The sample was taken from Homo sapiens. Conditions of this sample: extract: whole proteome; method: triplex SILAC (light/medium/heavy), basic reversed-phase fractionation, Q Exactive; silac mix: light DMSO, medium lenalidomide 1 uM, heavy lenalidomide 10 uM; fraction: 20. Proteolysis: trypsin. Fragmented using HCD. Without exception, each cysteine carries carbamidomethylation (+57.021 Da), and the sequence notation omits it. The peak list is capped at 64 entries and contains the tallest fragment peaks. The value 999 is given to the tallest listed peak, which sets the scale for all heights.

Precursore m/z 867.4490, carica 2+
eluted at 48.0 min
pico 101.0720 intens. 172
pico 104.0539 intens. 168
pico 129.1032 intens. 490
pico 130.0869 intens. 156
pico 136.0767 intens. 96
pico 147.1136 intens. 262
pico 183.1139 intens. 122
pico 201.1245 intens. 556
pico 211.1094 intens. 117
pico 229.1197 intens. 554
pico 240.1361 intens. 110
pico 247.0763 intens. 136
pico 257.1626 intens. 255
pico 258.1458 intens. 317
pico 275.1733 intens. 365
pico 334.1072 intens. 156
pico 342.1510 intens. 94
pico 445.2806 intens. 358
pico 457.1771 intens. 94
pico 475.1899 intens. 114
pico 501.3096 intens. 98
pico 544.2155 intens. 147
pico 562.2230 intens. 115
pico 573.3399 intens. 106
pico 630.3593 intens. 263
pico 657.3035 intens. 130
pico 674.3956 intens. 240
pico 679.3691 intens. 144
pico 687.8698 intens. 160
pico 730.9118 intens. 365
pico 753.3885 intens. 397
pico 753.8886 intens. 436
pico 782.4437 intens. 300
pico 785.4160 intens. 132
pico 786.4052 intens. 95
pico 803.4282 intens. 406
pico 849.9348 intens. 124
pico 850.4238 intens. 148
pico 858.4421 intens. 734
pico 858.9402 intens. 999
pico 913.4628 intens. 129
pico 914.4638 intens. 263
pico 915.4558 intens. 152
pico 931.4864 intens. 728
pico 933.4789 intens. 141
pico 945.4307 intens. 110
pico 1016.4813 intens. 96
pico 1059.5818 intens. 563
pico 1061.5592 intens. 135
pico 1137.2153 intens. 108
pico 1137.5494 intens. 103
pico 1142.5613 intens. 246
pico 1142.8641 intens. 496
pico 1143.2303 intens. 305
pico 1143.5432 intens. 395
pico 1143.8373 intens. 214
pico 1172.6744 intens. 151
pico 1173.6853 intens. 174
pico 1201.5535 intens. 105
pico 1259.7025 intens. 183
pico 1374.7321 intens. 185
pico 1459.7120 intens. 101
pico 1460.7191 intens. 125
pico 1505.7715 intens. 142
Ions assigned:
y1 +K	147.1136
y2 +Q	275.1733
y4 +GL	445.2806
y5 +Q	573.3399
y6 +T	674.3956
y7 +E	803.4282
y8 +Q	931.4864
y9 +K	1059.5818
y10 +L	1172.6744
y11 +S	1259.7025
y11++	630.3593
y12 +D	1374.7321
y12++	687.8698
y13 +M	1505.7715
y13++	753.3885
b2 +EV	229.1197
b4 +MD	475.1899
b5 +S	562.2230
b13	1459.7120
y1-H2O	129.1032
y1-NH3	130.0869
y2-H2O	257.1626
y2-NH3	258.1458
y7-H2O	785.4160
y7-NH3	786.4052
y8-NH3	914.4638
b2-H2O	211.1094
b3-H2O	342.1510
b4-H2O	457.1771
b5-H2O	544.2155
b6-H2O	657.3035
b8-H2O	913.4628
b10-H2O	1143.5432
a2	201.1245
parent-H2O++	858.4421
parent-NH3++	858.9402
MD internal	247.0763
MDS internal	334.1072
imm. Q	101.0720
imm. M	104.0539
y13++ 13C	753.8886
y10 13C	1173.6853
b13 13C	1460.7191
Likeliest peptide: EVMDSLKQETQGLQK [near certain]
PTMs: none | Precursor error: +9.7 ppm | Share of listed intensity explained: 76% | Backbone bonds with an ion: 12 of 14 | Residues the ladder does not order: E1-V2, G12-L13